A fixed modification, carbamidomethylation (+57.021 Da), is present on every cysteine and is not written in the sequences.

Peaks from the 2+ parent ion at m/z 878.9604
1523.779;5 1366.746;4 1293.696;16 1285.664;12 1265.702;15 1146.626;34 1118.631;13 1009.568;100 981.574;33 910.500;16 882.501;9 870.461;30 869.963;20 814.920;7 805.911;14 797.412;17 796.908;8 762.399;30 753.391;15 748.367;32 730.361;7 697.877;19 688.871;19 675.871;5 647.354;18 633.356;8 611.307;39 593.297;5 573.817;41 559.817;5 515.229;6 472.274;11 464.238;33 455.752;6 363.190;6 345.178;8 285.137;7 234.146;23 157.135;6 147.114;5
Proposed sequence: AIMRPNNLVHFTESK, near certain, 99%
Modified residues: none
Chemical formula: C77H125N23O22S
Calculated monoisotopic mass: 1755.9090 Da
Mass error: -1.6 ppm
Explained intensity: 96%
Backbone bonds with an ion: 9 of 14
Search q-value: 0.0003
Precursor neutral mass: 1755.906 Da
Cleavage: one end was not made by the enzyme
Labelled peaks: y1 (147.114); a2 (157.135); y2 (234.146); internal HF (285.137); y3-H2O (345.178); y3 (363.190); b8^2 (455.752); y4 (464.238); b4 (472.274); internal HFTE (515.229); b10^2 (573.817); y5-H2O (593.297); y5 (611.307); b11^2 (647.354); b12-H2O^2 (688.871); b12^2 (697.877); y6-H2O (730.361); y6 (748.367); b13-H2O^2 (753.391); b13^2 (762.399); b14-H2O^2 (796.908); b7 (797.412); b14^2 (805.911); p-H2O^2 (869.963); p-NH3^2 (870.461); a8 (882.501); b8 (910.500); a9 (981.574); b9 (1009.568); a10 (1118.631); b10 (1146.626); a11 (1265.702); y11 (1285.664); b11 (1293.696); b13 (1523.779)

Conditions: The peptides come from proteins digested with trypsin. Spectra from Orbitrap Exploris 480, fragmentation method HCD.